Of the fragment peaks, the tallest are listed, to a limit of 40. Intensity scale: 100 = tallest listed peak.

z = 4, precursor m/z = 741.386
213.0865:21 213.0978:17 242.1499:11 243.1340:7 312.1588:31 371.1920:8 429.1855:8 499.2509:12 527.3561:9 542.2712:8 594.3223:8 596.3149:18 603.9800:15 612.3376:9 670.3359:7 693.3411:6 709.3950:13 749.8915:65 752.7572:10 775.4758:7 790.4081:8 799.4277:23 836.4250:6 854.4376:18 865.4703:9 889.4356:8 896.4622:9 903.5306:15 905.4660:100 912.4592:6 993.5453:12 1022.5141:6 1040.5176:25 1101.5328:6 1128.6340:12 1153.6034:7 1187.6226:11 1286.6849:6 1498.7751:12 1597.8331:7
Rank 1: GALEGALGGQWIPDVPVDGHGAGVIGGGIVGH
Match probability: 0.90
Monoisotopic mass: 2961.5097 Da
Matched intensity: 75%
Bond coverage: 14 of 31
Protein match: Uncharacterized protein (PSYICH_LOCUS2887, A0A9P0G8D1)
Organism: Psylliodes chrysocephalus
Measured neutral mass: 2961.515 Da
Peptide ends: one end was not made by the enzyme
What each peak is: 213.09 [int. PD]; 213.10 [y2]; 242.15 [b3]; 243.13 [int. LE]; 371.19 [b4]; 429.19 [int. GGQW]; 499.25 [b6]; 594.32 [y14^2]; 596.31 [y7]; 603.98 [y20^3]; 612.34 [b7]; 709.40 [y8]; 749.89 [y17^2]; 799.43 [y18^2]; 836.43 [b10-H2O]; 854.44 [b10]; 896.46 [y20-H2O^2]; 905.47 [y20^2]; 993.55 [y12]; 1022.51 [b11-H2O]; 1040.52 [b11]; 1153.60 [b12]; 1187.62 [y14]; 1498.78 [y17]; 1597.83 [y18]

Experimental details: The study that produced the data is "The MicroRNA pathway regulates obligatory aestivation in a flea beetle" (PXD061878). Species sampled: Psylliodes chrysocephalus. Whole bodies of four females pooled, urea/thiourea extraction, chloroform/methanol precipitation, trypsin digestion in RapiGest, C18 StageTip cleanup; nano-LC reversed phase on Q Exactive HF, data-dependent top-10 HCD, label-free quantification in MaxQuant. Proteolysis was carried out with trypsin. The technique used to fragment the peptides was HCD.